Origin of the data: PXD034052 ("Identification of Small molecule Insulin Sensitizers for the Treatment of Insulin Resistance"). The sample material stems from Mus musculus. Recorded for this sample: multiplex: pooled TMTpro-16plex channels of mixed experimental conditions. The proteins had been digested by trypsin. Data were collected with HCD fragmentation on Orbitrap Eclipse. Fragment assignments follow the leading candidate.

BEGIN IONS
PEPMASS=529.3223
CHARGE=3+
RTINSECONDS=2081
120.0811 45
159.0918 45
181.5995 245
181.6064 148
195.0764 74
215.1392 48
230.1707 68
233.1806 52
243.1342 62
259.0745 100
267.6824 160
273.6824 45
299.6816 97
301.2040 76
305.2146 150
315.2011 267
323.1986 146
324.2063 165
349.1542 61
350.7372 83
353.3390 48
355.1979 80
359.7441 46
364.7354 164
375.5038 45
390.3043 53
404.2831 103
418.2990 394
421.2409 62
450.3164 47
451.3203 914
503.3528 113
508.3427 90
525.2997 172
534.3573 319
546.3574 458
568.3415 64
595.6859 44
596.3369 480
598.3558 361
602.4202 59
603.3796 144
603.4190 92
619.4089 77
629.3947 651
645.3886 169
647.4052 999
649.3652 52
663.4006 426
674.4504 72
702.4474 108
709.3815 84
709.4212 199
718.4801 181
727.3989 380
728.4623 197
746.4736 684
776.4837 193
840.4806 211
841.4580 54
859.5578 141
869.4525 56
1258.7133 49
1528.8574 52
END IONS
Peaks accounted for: y1 +K[+304.2071] at 451.3203, y2 +M[+15.9949] at 598.3558, y2 2+ at 299.6816, y3 +E at 727.3989, y4 +I at 840.4806, b1 +[+304.2071]-L at 418.2990, b2 +Q at 546.3574, b3 +T at 647.4052, b4 +V at 746.4736, b5 +I at 859.5578, y2-CH4SO at 534.3573, y2-CH4SO 2+ at 267.6824, y3-CH4SO at 663.4006, y3-H2O at 709.3815, y3-H2O 2+ at 355.1979, y4-CH4SO at 776.4837, b3-H2O at 629.3947, b4-H2O at 728.4623, a1 at 390.3043, a3 at 619.4089, a4 at 718.4801, int IE-CO at 215.1392, int IE at 243.1342, whole tag at 305.2146
Proposed sequence: [+304.2071]-LQTVIEM[+15.9949]K[+304.2071]
Conf.: 99%
PTMs: a TMTpro tag on the N-terminus, oxidation on M7 and a TMTpro tag on K8; Molecular formula: C58[13C]14H126N12[15N]4O20S; Calculated mass: 1584.9406 Da; Precursor mass error: +2.8 ppm; Explained intensity: 64%; Cleavages seen: 7 of 7; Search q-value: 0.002; Precursor neutral mass: 1584.945 Da; Stretches of unproven order: none